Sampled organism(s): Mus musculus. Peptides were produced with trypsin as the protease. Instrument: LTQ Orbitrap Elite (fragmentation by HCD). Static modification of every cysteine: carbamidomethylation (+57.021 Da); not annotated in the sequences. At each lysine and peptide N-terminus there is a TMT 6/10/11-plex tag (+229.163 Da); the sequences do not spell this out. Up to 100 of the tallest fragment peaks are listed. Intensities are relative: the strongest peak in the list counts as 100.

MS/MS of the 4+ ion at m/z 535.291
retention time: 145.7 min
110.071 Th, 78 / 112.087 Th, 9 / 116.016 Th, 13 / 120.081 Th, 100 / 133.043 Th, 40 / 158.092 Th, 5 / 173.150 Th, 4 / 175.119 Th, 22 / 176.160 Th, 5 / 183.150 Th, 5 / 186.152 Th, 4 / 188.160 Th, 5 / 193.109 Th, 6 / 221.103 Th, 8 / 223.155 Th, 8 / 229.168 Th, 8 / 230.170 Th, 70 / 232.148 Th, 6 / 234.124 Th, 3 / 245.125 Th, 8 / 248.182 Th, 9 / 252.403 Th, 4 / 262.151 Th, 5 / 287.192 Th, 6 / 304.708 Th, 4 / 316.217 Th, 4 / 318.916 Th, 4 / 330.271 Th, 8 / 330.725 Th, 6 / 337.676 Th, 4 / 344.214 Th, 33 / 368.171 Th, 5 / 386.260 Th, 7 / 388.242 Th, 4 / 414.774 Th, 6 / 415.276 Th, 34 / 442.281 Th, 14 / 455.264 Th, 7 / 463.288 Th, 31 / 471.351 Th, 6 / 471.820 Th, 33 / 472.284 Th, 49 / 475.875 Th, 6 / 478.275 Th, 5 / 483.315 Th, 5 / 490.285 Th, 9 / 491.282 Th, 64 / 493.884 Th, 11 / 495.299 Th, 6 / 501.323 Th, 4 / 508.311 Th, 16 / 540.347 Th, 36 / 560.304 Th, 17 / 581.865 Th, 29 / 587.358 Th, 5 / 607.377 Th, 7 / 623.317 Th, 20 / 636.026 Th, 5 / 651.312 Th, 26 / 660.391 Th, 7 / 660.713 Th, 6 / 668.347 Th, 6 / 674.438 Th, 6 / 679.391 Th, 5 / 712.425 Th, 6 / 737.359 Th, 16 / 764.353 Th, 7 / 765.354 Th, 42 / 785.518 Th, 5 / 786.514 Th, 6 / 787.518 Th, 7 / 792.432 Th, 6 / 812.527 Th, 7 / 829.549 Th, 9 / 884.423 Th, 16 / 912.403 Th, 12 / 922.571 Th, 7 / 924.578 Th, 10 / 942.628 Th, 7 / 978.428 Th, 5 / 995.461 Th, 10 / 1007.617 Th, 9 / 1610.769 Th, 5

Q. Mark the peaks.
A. immonium H (110.071), immonium R-NH3 (112.087), immonium F (120.081), immonium C(cam) (133.043), y1-NH3 (158.092), y1 (175.119), tag ion (230.170), y2-NH3 (245.125), y2 (262.151), b1 (287.192), a2 (316.217), b2 (344.214), y5(2+) (415.276), y4-NH3 (455.264), a3 (463.288), LK internal (471.351), y6(2+) (471.820), y4 (472.284), b3 (491.282), y7(2+) (540.347), a4 (623.317), b4 (651.312), a5 (737.359), b5 (765.354), y5-NH3 (812.527), y5 (829.549), y6 (942.628), b7-CH4SO (995.461)

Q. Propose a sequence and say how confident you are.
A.
#1 GGFCNFM[Oxidation]HLKPISR (99%)